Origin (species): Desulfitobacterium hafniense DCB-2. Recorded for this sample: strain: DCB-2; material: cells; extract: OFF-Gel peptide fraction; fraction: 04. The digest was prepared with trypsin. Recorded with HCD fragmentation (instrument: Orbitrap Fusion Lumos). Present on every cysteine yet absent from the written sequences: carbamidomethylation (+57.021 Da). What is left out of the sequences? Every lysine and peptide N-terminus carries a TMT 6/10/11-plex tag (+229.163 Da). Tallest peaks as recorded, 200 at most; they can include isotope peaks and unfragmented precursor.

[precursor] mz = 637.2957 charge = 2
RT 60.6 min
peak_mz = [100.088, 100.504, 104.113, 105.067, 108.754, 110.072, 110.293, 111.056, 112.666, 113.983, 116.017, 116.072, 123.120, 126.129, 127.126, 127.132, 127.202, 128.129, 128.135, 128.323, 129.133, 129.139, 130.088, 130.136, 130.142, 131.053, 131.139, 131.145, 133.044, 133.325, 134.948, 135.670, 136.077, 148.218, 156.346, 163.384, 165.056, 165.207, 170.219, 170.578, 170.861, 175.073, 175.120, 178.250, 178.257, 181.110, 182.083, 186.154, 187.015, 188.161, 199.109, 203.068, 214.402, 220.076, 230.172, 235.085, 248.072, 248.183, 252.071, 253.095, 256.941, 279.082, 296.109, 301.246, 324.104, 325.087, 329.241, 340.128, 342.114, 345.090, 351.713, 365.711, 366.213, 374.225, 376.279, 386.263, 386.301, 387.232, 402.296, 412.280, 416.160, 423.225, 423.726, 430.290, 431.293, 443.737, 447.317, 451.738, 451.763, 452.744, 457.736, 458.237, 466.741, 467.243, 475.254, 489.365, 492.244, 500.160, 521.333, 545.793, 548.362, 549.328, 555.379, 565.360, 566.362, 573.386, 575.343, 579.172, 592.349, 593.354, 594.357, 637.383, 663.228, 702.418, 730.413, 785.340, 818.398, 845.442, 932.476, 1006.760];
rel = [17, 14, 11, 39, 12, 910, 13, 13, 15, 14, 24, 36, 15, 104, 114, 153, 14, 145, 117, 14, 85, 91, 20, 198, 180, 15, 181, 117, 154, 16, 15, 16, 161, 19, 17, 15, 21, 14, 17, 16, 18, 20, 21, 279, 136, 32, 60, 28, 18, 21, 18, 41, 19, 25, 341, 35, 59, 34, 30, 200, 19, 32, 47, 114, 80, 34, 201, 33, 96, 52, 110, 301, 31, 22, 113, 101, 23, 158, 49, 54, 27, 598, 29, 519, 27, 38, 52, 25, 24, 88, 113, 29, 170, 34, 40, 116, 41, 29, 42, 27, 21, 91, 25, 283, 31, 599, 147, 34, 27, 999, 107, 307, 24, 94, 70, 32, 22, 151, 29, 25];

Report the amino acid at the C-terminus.
Y = tyrosine.

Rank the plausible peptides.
{"VTYHDSCY": "99%"}

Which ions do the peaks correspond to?
imm H = 110.072; reporter ion = 126.129; reporter ion = 127.126; reporter ion = 127.132; reporter ion = 128.129; reporter ion = 128.135; reporter ion = 129.133; reporter ion = 129.139; reporter ion = 130.136; reporter ion = 130.142; reporter ion = 131.139; reporter ion = 131.145; imm C(cam) = 133.044; imm Y = 136.077; internal DS-CO = 175.073; y1 = 182.083; internal DS = 203.068; internal SC-CO = 220.076; whole tag = 230.172; internal SC = 248.072; internal HD = 253.095; a1 = 301.246; y2-H2O = 324.104; b1 = 329.241; internal HDS = 340.128; y2 = 342.114; b4 2+ = 365.711; b4 2+ iso1 = 366.213; a2 = 402.296; b2-H2O = 412.280; internal YHD = 416.160; b5 2+ = 423.225; b5 2+ iso1 = 423.726; b2 = 430.290; b2 iso1 = 431.293; b6-H2O 2+ = 457.736; b6-H2O 2+ iso1 = 458.237; b6 2+ = 466.741; b6 2+ iso1 = 467.243; internal HDSC = 500.160; a3 = 565.360; a3 iso1 = 566.362; b3-H2O = 575.343; b3 = 593.354; b3 iso1 = 594.357; y5-H2O = 663.228; a4 = 702.418; b4 = 730.413; b5 = 845.442; b6 = 932.476

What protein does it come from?
4Fe-4S ferredoxin-type domain-containing protein (Dhaf_2860, B8FXG4), residues 585 to 592 (not unique: other genes encoding it, 1).

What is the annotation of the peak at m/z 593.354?
m/z 593.354 = b3; the first 3 residues (VTY), charge 1+.

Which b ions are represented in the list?
b1, b2, b3, b4, b5 and b6.

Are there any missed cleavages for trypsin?
Missed cleavages: none.